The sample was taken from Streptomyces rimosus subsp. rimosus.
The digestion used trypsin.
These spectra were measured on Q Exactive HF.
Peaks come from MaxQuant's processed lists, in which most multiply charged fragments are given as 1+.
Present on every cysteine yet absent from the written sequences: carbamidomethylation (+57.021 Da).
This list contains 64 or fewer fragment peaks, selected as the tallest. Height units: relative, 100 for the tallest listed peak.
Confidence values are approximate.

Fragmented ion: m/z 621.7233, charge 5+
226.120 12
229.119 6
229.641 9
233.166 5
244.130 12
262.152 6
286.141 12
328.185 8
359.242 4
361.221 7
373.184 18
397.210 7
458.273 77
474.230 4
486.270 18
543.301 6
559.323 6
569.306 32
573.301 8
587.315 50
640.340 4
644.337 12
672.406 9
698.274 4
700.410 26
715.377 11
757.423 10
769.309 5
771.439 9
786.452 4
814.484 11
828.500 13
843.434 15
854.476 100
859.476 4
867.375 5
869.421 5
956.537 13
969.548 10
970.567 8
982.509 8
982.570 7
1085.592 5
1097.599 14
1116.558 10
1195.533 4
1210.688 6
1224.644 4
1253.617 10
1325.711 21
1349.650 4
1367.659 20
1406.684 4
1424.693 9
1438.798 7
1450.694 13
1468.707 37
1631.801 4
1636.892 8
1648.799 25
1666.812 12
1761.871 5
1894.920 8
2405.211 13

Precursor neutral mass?
Mass (neutral) 3103.580 Da, computed as (m/z − 1.00728) × 5.

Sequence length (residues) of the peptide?
28 residues long.

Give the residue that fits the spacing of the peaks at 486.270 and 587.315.
Spacing 101.045 -> threonine (T), residue mass 101.048.

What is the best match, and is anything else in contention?
RTDLTIATEDHNTPTLDIDKPIADPVSR, probability 0.99

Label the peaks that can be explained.
229.119: internal DL | 229.641: y4++ | 244.130: internal DK | 262.152: y2 | 361.221: y3 | 373.184: b3 | 397.210: internal PIAD | 458.273: y4 | 486.270: b4 | 559.323: a5 | 569.306: b5-H2O | 573.301: y5 | 587.315: b5 | 644.337: y6 | 757.423: y7 | 771.439: b7 | 854.476: y8 | 982.570: y9 | 1097.599: y10 | 1116.558: b10 | 1210.688: y11 | 1253.617: b11 | 1325.711: y12 | 1349.650: b12-H2O | 1367.659: b12 | 1438.798: y13 | 1450.694: b13-H2O | 1468.707: b13 | 1636.892: y15 | 1648.799: b15-H2O | 1666.812: b15 | 1761.871: b16-H2O | 1894.920: b17 | 2405.211: y22

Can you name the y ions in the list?
y2, y3, y4, y5, y6, y7, y8, y9, y10, y11, y12, y13, y15 and y22.

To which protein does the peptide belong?
3-isopropylmalate dehydratase large subunit (leuC2, A0ABY3YYR6), residues 53 to 80.

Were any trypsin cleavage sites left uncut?
1, after R1.